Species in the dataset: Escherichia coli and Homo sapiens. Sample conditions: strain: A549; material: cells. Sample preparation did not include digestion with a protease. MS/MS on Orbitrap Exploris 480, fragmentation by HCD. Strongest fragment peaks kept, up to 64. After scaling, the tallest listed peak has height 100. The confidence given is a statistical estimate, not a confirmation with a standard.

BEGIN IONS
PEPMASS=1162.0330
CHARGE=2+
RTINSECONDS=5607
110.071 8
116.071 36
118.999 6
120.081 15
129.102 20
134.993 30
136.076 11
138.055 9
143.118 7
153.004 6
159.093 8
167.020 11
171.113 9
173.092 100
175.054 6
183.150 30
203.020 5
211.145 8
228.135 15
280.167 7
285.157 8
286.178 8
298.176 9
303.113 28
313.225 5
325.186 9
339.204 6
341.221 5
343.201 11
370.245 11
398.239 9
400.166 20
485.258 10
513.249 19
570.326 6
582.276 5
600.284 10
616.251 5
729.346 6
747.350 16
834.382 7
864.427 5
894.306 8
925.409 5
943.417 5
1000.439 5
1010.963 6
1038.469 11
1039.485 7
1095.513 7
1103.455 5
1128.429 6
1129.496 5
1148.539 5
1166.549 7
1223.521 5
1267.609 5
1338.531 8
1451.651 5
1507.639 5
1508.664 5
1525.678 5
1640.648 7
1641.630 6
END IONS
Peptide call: ACQPISFSGFGAEDDDLGGLGLGP - 99%
Mass error: +1.7 ppm; Matched intensity: 63%; Cleavages seen: 14 of 23; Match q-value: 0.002; Species: Homo sapiens; Precursor neutral mass: 2322.051 Da; Order not fixed by the main ion series: A1-C2, G9-F10, G11-D16, G18-L20
Fragment assignments: y2+ (173.092), y1+ (116.071), internal PI-CO (183.150), b3+ (303.113), b4+ (400.166), b5+ (513.249), b7+ (747.350), internal LGG (228.135), imm F (120.081), b10+ (1038.469), y4+ (343.201), b6+ (600.284), a5+ (485.258), internal PIS (298.176), internal LG (171.113), y4-H2O+ (325.186), internal GGLG (285.157), internal PI (211.145), y3+ (286.178), internal LG-CO (143.118), b8+ (834.382), b16+ (1640.648), internal PIS-H2O (280.167), b2+ (175.054), internal QPI (339.204), y7+ (570.326), b7-H2O+ (729.346), internal LGGL (341.221), b6-H2O+ (582.276), b15-H2O+ (1507.639)